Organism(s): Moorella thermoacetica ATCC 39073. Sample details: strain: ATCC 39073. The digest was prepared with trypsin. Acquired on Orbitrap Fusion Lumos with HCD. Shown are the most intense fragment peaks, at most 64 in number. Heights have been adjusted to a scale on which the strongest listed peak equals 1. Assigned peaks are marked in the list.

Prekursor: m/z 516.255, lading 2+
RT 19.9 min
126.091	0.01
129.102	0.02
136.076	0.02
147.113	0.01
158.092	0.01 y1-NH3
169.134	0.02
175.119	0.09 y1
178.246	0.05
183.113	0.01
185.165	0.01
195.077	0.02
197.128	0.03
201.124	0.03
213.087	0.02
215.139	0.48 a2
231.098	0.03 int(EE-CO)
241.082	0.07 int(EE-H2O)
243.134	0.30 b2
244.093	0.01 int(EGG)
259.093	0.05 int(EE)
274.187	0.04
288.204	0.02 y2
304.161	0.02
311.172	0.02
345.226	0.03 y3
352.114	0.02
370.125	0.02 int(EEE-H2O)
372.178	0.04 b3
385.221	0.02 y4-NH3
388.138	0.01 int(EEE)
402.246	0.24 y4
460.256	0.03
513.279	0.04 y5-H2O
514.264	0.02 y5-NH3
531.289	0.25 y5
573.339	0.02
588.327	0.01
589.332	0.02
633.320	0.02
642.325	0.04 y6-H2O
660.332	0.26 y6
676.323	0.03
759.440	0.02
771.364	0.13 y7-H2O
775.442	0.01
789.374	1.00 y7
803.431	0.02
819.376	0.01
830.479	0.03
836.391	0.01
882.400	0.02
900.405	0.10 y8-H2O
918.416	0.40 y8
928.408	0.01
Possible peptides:
1. LEEEEGGIR (prob. 0.99)
Mods: none | Calculated mass: 1030.4931 Da | Share of listed intensity explained: 86% | Backbone bonds with an ion: 8 of 8 | Measured neutral mass: 1030.495 Da | Residues whose order the peaks leave open: none